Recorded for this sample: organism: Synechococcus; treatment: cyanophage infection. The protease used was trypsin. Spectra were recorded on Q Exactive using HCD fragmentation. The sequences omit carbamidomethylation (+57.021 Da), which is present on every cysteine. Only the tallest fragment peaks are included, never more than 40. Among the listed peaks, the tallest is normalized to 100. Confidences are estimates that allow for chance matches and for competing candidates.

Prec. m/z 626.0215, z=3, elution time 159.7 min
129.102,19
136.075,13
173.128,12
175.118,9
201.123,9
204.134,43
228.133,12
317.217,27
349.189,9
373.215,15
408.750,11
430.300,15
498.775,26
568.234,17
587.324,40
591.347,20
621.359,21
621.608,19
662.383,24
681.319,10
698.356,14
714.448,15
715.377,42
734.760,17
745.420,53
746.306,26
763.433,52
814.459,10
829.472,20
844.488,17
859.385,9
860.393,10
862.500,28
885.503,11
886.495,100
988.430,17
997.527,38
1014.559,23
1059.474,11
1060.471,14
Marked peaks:
* 204.134 = y_2 +GK
* 317.217 = y_3 +I
* 430.300 = y_4 +L
* 714.448 = y_7 +GNL
* 829.472 = y_8 +N[Deamidated]
* 886.495 = y_9 +G
* 1014.559 = y_10 +Q
* 591.347 = b_5
* 662.383 = b_6 +A
* 763.433 = b_7 +T
* 862.500 = b_8 +V
* 129.102 = y_1-H2O
* 997.527 = y_10-NH3
* 745.420 = b_7-H2O
* 373.215 = b_7-H2O(2+)
* 844.488 = b_8-H2O
* 173.128 = internal LS-CO
* 201.123 = internal LS
* 228.133 = internal VQ
* 136.075 = Imm-Y
Suggested sequence: KLSYVATVQGN[Deamidated]GNLLIGK, probability 98%
Molecular formula: C84H142N22O26 | Calculated monoisotopic mass: 1875.0466 Da | Error: -2.1 ppm | Matched intensity: 62% | Bonds covered: 10 of 17 | Observed mass: 1875.043 Da | Order not shown by the fragments: K1-V5, G12-L14, G17-K18